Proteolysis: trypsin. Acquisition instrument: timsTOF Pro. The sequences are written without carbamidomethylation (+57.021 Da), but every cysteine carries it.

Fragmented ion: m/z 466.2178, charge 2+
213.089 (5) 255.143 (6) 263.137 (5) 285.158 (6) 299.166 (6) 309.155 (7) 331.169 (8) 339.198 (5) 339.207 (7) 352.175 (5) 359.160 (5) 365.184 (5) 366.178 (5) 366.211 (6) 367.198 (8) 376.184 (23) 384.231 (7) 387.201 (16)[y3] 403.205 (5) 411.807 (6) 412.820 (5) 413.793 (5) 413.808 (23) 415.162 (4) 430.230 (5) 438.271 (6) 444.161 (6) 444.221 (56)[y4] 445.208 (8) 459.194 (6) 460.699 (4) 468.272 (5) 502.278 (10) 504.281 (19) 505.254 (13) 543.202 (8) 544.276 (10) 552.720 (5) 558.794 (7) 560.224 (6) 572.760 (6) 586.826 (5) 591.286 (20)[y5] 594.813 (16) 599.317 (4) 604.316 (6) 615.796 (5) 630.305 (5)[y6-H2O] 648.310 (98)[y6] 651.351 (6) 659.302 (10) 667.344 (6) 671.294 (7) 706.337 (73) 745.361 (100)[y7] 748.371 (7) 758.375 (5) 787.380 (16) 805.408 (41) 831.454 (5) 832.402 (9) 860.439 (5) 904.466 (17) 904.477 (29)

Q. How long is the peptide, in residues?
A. Its length is 9 residues.

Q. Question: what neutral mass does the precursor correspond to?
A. 930.421 Da, from (m/z − 1.00728) × 2.

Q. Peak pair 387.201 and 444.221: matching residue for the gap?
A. Gap of 57.020 observed, consistent with residue mass 57.021 for glycine (G).

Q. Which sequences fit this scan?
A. DAPGFGPDR
Confidence: firm, 99%

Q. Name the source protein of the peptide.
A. Isoleucine--tRNA ligase (ileS, P0C123), residues 392 to 400.

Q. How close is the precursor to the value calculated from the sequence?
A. Calculated m/z: 466.2170; error: +1.6 ppm.